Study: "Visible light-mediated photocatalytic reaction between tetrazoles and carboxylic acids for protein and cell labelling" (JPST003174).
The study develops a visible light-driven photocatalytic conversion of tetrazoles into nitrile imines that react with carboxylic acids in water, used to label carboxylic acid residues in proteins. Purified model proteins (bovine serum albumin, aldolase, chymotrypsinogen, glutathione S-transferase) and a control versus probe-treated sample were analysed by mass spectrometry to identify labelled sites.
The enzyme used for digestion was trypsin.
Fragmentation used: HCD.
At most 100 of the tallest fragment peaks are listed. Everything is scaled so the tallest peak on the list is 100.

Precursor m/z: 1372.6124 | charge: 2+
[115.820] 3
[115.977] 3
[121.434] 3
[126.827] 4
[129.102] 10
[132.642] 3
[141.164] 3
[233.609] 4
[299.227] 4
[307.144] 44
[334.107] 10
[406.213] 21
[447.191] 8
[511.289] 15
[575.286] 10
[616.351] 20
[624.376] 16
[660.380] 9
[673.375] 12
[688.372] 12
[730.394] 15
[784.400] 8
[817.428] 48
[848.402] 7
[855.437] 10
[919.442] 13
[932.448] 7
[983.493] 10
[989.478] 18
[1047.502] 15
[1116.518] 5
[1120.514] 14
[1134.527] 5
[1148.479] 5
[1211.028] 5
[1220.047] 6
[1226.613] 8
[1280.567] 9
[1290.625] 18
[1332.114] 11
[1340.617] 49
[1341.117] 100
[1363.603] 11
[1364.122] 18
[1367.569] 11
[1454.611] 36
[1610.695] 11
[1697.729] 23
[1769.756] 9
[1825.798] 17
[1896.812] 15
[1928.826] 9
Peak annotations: y1-H2O = 129.10, y2 = 307.14, int DAM[+15.9949] = 334.11, y3 = 406.21, int DAM[+15.9949]I = 447.19, b5-CH4SO = 511.29, b5 = 575.29, y5 = 616.35, b6-CH4SO = 624.38, a6 = 660.38, y6 = 673.38, b6 = 688.37, y7 = 730.39, b7-CH4SO = 784.40, y8 = 817.43, b7 = 848.40, b8-CH4SO = 855.44, b8 = 919.44, y9 = 932.45, y10 = 989.48, b10 = 1047.50, b11-H2O = 1116.52, y11 = 1120.51, b11 = 1134.53, b25-NH3++ = 1211.03, y12 = 1280.57, b13 = 1290.63, precursor-CH4SO++ = 1340.62, precursor-CH4SO++ 13C = 1341.12, precursor-H2O++ = 1363.60, precursor-NH3++ = 1364.12, y13 = 1367.57, y14 = 1454.61, y16 = 1610.70, y17 = 1697.73, y19 = 1825.80, y20 = 1896.81
Assignment: IKDAM[+15.9949]IC[+57.0215]AGASGVSSC[+57.0215]MGDSGGPLVC[+57.0215]K [very strong]
Calculated monoisotopic mass: 2743.2108 Da
Error: -0.2 ppm
Intensity explained: 89%
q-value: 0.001
Neutral mass: 2743.210 Da